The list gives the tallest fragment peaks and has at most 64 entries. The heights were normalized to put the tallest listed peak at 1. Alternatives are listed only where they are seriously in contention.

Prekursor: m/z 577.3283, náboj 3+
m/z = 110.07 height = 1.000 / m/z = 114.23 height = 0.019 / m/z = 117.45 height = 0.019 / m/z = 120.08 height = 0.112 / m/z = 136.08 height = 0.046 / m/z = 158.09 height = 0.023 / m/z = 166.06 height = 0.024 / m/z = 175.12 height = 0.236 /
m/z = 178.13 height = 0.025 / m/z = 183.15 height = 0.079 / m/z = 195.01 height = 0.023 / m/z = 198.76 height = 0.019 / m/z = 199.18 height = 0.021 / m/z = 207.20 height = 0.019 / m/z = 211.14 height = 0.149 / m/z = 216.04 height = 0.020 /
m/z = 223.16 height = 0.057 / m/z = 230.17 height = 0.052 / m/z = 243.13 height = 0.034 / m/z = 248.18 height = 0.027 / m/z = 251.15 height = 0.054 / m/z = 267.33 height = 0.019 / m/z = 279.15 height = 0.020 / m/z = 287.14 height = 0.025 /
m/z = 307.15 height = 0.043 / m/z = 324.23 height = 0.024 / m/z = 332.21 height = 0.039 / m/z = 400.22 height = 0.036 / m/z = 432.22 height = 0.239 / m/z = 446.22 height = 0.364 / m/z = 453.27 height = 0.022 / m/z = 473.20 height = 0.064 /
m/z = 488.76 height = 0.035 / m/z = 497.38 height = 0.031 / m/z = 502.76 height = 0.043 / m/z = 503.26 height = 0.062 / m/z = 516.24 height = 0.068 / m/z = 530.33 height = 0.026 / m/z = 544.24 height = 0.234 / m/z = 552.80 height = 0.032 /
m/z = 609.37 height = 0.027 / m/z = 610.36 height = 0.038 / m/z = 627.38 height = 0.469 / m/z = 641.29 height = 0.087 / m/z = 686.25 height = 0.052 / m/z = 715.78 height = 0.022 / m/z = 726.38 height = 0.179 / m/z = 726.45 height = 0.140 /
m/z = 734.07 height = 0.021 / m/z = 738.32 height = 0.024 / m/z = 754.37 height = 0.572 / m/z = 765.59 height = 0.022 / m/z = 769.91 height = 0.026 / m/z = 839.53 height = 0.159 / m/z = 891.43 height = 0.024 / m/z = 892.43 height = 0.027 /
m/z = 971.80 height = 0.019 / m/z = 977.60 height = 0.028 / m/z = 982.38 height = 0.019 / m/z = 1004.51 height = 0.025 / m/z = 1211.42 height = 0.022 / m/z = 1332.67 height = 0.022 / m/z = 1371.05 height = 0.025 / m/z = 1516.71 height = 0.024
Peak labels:
* 110.07 = H immonium
* 136.08 = Y immonium
* 158.09 = y(1)-NH3
* 175.12 = y(1)
* 183.15 = internal-PL-CO
* 211.14 = internal-PL
* 216.04 = Y(ph) immonium
* 223.16 = internal-LH-CO
* 230.17 = tag ion
* 243.13 = internal-IE
* 251.15 = internal-LH
* 287.14 = y(2)-NH3
* 324.23 = internal-PLI
* 400.22 = y(3)-NH3
* 446.22 = b(5)^2
* 453.27 = internal-PLIE
* 473.20 = b(1)
* 502.76 = b(6)^2
* 516.24 = a(2)
* 530.33 = y(4)
* 544.24 = b(2)
* 609.37 = y(5)-H2O
* 610.36 = y(5)-NH3
* 627.38 = y(5)
* 641.29 = b(3)
* 726.38 = a(4)
* 726.45 = y(6)
* 754.37 = b(4)
* 839.53 = y(7)
* 891.43 = b(5)
* 892.43 = b(5) M+1
* 1004.51 = b(6)
Candidate sequences: {"[+229.1629]-Y[+79.9663]APLHLVPLIER": "99%"}
Precursor mass error: +5.8 ppm; Share of listed intensity explained: 79%; Cleavages seen: 9 of 11; Precursor neutral mass: 1728.963 Da; Order taken from the database: L9-E11

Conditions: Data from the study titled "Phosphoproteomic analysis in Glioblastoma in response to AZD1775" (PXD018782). The sample derives from Homo sapiens. Sample details: strain: patient-derived xenograft line GBM22; material: glioblastoma xenograft tumour tissue; health: glioblastoma; method: TMT6plex labelling. For digestion, trypsin was used. Fragmentation was carried out by HCD.